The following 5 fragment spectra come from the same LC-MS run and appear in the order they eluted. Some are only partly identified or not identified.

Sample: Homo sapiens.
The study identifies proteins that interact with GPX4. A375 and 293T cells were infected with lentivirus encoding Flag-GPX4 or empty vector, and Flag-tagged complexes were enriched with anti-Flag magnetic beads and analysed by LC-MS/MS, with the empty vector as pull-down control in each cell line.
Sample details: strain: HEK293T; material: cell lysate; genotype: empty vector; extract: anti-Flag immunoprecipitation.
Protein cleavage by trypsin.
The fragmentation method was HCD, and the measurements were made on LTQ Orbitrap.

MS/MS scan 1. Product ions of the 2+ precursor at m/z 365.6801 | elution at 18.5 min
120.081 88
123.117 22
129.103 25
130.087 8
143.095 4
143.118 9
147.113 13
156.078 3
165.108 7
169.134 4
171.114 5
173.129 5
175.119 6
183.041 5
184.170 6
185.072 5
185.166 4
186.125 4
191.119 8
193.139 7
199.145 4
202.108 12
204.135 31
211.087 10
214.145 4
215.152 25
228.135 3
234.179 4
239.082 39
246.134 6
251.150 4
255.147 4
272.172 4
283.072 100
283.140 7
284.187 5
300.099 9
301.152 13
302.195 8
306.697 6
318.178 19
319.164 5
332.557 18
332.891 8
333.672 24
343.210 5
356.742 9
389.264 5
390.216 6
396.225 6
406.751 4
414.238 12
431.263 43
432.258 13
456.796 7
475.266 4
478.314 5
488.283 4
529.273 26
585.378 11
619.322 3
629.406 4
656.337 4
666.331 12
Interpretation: [Gln->pyro-Glu]-QVAMNGK
P(correct): 90%
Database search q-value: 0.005; Observed mass: 729.346 Da
What each peak is: y1-H2O (129.103) | y1-NH3 (130.087) | y1 (147.113) | y2-H2O (186.125) | y2 (204.135) | y3-NH3 (301.152) | y3 (318.178) | y6 (619.322)
Likely co-fragmented peptide: FAVLHGEAPR [z=3] - y1 (175.119) | y2 (272.172) | y3 (343.210) | b4 (431.263) | y5 (529.273) | y6 (666.331)

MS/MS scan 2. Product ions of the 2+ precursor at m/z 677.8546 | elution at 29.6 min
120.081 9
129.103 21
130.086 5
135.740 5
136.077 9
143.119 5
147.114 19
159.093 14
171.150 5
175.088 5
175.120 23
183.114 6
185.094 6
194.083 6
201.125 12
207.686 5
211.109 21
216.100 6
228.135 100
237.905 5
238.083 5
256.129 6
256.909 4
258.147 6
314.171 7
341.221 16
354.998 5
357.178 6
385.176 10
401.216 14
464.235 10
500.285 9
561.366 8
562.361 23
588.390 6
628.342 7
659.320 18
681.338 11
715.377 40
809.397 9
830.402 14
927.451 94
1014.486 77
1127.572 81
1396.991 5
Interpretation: VQISPDSGGLPER
P(correct): 99%
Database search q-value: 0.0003; Observed mass: 1353.695 Da
What each peak is: y1 (175.120) | internal-IS-H2O (183.114) | internal-SP (185.094) | internal-IS (201.125) | b2-NH3 (211.109) | b2 (228.135) | b3 (341.221) | y3 (401.216) | y9 2+ (464.235) | y6 (628.342) | y7 (715.377) | y8 (830.402) | y9 (927.451) | y10 (1014.486) | y11 (1127.572)

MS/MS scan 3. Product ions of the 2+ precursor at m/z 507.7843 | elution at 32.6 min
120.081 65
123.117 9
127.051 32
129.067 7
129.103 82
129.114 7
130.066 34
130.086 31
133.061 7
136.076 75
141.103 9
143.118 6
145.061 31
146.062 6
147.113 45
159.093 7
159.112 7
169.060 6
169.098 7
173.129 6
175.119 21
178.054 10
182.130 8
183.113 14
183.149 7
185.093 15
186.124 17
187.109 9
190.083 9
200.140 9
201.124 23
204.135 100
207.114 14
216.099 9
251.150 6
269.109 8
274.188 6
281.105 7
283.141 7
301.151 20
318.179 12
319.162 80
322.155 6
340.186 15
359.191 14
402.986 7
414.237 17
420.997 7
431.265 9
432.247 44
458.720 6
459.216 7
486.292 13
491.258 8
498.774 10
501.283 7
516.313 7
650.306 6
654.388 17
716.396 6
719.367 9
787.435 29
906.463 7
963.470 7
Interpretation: QVAAELLDR
P(correct): 80%
Observed mass: 1013.554 Da
What each peak is: imm(R) (129.114) | y1 (175.119) | a2 (200.140) | parent-H2O 2+ (498.774) | y4 (516.313) | y6 (716.396) | y7 (787.435)

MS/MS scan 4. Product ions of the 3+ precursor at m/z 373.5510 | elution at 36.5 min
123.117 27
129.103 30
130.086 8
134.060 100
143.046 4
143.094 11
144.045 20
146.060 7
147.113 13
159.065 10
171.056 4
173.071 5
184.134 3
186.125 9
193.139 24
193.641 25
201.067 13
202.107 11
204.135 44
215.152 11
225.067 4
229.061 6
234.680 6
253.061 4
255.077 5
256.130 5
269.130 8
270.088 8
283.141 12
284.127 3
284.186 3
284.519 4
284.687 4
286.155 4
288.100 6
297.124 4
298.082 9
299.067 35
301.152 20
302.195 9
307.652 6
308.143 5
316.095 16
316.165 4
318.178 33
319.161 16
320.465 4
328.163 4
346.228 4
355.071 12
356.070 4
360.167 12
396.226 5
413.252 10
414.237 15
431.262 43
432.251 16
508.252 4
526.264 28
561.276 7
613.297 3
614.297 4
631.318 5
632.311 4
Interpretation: FYIHAIGIGK
P(correct): 75%
Observed mass: 1117.631 Da
What each peak is: y1-H2O (129.103) | y1-NH3 (130.086) | y1 (147.113) | y2-H2O (186.125) | y2 (204.135) | a2 (283.141) | b5-H2O 2+ (307.652) | a3 (396.226) | b4 (561.276) | b5-H2O (614.297) | b5 (632.311)

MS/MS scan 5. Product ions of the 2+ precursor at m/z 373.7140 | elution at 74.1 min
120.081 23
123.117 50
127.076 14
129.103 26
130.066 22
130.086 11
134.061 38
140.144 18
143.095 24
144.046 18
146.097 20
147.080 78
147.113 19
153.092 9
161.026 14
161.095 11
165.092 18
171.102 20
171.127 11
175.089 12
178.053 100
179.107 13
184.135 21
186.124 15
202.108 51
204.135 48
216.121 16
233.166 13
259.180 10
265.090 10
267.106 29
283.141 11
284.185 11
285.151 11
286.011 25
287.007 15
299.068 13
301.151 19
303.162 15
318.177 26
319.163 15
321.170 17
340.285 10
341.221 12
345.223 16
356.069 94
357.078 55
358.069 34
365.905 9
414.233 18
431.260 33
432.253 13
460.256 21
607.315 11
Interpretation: KGDKNGK
P(correct): 90%
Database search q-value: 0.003; Observed mass: 745.413 Da
What each peak is: y1-H2O (129.103) | y1-NH3 (130.086) | y1 (147.113) | b2 (186.124) | y2 (204.135) | b3-H2O (283.141) | b3 (301.151) | y3 (318.177)